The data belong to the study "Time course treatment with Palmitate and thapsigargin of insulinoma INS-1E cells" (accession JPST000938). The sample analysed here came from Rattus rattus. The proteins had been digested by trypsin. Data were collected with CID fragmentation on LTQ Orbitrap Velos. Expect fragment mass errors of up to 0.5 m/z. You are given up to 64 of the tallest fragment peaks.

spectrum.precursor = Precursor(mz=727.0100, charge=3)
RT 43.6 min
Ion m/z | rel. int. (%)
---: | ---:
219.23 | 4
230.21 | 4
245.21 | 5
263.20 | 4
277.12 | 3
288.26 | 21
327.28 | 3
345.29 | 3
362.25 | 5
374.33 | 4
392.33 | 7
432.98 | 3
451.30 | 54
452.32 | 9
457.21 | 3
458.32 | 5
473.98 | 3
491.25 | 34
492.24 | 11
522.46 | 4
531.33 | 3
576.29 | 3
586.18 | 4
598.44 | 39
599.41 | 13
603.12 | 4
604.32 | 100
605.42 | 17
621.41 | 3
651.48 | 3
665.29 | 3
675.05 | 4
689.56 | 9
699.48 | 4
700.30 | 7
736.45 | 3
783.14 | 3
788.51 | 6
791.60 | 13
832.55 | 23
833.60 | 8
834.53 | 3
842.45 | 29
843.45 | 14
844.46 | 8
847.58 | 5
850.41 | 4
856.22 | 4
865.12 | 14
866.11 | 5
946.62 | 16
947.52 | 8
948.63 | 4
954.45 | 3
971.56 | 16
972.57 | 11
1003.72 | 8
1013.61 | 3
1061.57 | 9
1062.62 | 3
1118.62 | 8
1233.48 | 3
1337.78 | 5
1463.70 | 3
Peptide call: (+304.21)-GEIIDNDM(+15.99)EDEFYLR - confident, 99%
Modifications: an iTRAQ 8-plex tag on the N-terminus and oxidation on M8
Formula: C87[13C]7H143N22[15N]O34S
Matched intensity: 78%
Source protein: Beta-catenin-like protein 1 (Ctnnbl1, Q4V8K2)
Observed mass: 2178.008 Da
Order not fixed by the main ion series: I4-D5, D10-E11, L14-R15
Identified fragments: y2 at 288.26; b1 at 362.25; y3 at 451.30; y3 M+1 at 452.32; b2 at 491.25; b2 M+1 at 492.24; b7-H2O(2+) at 522.46; b7(2+) at 531.33; y4 at 598.44; y4 M+1 at 599.41; b3 at 604.32; b3 M+1 at 605.42; a4 at 689.56; b4-H2O at 699.48; y12(2+) at 788.51; b11(2+) at 791.60; b5 at 832.55; b5 M+1 at 833.60; y6 at 842.45; y6 M+1 at 843.45; b12(2+) at 865.12; b6 or b13(2+) at 946.62; y7 at 971.56; y7 M+1 at 972.57; b7 at 1061.57; b7 M+1 at 1062.62; y8 at 1118.62; y9 at 1233.48; b9 at 1337.78